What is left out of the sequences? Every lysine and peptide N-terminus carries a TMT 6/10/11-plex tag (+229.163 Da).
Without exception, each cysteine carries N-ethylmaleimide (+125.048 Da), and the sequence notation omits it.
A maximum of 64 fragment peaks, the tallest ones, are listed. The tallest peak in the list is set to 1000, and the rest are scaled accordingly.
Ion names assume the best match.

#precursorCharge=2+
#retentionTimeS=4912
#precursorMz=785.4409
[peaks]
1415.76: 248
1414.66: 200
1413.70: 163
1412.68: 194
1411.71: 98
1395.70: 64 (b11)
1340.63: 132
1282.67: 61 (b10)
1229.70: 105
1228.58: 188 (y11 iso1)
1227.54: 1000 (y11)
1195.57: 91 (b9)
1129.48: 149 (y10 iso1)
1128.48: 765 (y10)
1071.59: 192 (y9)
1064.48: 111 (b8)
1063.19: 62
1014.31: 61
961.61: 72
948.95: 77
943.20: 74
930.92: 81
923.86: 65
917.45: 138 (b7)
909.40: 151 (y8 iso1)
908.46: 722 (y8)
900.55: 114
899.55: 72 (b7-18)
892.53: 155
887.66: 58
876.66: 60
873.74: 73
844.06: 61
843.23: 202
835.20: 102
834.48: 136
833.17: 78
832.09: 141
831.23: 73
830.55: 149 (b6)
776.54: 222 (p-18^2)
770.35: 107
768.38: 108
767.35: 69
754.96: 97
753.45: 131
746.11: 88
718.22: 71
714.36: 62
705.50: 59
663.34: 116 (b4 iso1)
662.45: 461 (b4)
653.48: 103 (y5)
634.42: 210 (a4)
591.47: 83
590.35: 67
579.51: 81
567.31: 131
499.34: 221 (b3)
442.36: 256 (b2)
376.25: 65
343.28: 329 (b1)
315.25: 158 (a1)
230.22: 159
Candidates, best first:
- IVGYPASFMSLR, 0.99
PTMs: only the fixed ones; Monoisotopic mass: 1568.8588 Da; Precursor mass error: +5.4 ppm; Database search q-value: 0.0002; Protein match: All trans-polyprenyl-diphosphate synthase PDSS2 (Pdss2, Q33DR3); Organism: Mus musculus; Observed mass: 1568.867 Da; Residues the ladder does not order: P5-A6

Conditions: Sample species: Mus musculus. Tissue homogenized with TCEP and iodoacetamide or NEM alkylation, LysC/trypsin digestion, C18 SPE; nanoLC C18 180 min gradient, data-dependent MS/MS on Orbitrap (Fusion/Velos), some experiments with TMT SPS-MS3 quantitation. Proteins were proteolysed with trypsin. Instrument: LTQ Orbitrap Velos (fragmentation by CID). Fragments were measured at unit resolution, so match them within 0.5 m/z.